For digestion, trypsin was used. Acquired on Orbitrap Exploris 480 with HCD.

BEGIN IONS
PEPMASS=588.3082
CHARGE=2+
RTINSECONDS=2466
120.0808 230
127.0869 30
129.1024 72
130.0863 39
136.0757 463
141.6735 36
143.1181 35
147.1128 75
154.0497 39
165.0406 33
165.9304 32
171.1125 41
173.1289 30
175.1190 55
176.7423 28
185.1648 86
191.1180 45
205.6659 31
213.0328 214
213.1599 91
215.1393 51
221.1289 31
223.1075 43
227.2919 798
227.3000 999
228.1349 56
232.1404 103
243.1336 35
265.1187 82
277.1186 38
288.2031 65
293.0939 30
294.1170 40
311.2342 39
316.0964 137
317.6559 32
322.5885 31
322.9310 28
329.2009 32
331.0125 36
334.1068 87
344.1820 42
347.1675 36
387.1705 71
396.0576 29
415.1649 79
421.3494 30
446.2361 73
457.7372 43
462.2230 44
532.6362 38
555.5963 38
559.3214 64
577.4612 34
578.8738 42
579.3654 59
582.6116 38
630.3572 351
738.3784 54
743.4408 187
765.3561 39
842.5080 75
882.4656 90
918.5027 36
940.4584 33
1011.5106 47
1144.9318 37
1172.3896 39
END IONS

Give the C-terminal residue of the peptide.
The residue is arginine (R).

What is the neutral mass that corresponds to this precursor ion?
1174.602 Da. Working: subtract the proton mass 1.00728 from the m/z, then multiply by 2.

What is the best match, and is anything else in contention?
EGM[Oxidation]VIALVDGR
Assignment confidence: almost certain, 99%
Lower-ranked matches: none

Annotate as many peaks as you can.
y1 175.1190, y2 232.1404, y3 347.1675, y4 446.2361, y5 559.3214, y6 630.3572, y7 743.4408, y8 842.5080, b3 334.1068, b3-H2O 316.0964, b4-H2O 415.1649

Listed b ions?
b3.

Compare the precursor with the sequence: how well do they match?
Computed m/z 588.3081, giving +0.2 ppm error.

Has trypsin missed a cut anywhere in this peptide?
No missed cleavages.

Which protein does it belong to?
Prolyl endopeptidase FAP (FAP, Q12884), residues 565 to 575.